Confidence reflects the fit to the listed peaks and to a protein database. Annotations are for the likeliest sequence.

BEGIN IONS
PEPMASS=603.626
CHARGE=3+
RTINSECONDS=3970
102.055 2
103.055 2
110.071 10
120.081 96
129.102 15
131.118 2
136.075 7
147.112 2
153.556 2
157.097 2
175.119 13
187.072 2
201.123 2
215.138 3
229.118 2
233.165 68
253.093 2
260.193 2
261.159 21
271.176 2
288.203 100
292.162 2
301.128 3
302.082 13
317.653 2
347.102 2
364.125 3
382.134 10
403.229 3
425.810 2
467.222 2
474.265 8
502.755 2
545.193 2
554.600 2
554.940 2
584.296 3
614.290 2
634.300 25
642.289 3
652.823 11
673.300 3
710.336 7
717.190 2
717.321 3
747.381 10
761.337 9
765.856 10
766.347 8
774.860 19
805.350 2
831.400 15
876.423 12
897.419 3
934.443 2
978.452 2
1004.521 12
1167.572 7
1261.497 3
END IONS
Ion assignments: 175.119: y1 | 288.203: y2 | 403.229: y3 | 474.265: y4 | 634.300: y5 | 317.653: y5++ | 747.381: y6 | 876.423: y7 | 1004.521: y8 | 1167.572: y9 | 584.296: y9++ | 652.823: y10++ | 710.336: y11++ | 774.860: y12++ | 831.400: y13++ | 554.600: y13+++ | 261.159: b2 | 642.289: b5 | 805.350: b6 | 467.222: b7++ | 761.337: b12++ | 271.176: y2-NH3 | 765.856: y12-H2O++ | 766.347: y12-NH3++ | 233.165: a2 | 614.290: a5 | 187.072: internal AD | 201.123: internal DI-CO | 229.118: internal DI | 253.093: internal DH | 301.128: internal HY | 347.102: internal C(cam)AD | 364.125: internal EDH-H2O | 382.134: internal EDH | 102.055: Imm-E | 110.071: Imm-H | 120.081: Imm-F | 136.075: Imm-Y | 554.940: y13+++ isotope
Best match: FLEDHYKELC(cam)ADIR
Est. probability: 0.99
Mods: carbamidomethylation on C10
Theoretical neutral mass: 1807.8563 Da
Cleavages seen: 13 of 13
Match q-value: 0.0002
Protein match: Indole-3-acetic acid-amido synthetase GH3.17 (GH3.17, Q9FZ87)
Residues: 232-245
Species: Arabidopsis thaliana
Residues the ladder does not order: none

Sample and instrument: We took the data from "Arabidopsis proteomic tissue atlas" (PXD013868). Sample from Arabidopsis thaliana. Sample conditions: strain: Columbia-0; genotype: wild type. The protein sample was treated with trypsin for digestion. Recorded with HCD fragmentation (instrument: Q Exactive HF).